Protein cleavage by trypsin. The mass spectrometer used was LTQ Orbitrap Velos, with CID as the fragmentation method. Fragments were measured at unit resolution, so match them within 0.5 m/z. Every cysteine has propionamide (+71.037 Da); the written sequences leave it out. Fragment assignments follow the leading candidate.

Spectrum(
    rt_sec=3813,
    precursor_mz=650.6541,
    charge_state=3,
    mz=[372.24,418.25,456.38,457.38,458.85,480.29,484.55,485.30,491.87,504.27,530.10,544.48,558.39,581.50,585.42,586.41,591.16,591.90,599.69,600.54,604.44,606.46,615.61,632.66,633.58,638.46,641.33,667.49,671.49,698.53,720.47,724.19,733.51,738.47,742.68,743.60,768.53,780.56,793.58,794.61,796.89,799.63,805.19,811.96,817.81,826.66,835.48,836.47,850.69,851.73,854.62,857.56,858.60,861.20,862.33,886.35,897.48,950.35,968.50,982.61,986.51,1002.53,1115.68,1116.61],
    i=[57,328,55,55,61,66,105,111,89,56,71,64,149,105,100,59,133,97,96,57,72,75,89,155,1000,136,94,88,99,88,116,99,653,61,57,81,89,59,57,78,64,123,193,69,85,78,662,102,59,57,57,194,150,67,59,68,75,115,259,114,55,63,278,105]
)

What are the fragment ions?
ion	m/z
y(4)	504.27
y(5)	667.49
y(6)	738.47
y(7)	835.48
y(7)^2+	418.25
y(8)	982.61
y(8)^2+	491.87
y(10)^2+	591.90
y(13)^2+	733.51
y(15)^2+	854.62
b(3)	372.24
b(4)	485.30
b(7)	768.53
b(8)	897.48
b(9)	968.50
b(10)	1115.68
b(10)^2+	558.39
b(14)^2+	780.56
y(6)-H2O	720.47
b(12)-H2O^2+	633.58
y(7) M+1	836.47
b(10) M+1	1116.61

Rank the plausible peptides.
1. LEEIPGEEAFPAYLESR (99%)

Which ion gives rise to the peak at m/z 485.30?
That peak, m/z 485.30, is b(4): the first 4 residues (LEEI), charge 1+.

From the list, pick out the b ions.
b3, b4, b7, b8, b9, b10 and b14.

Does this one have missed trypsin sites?
No, none.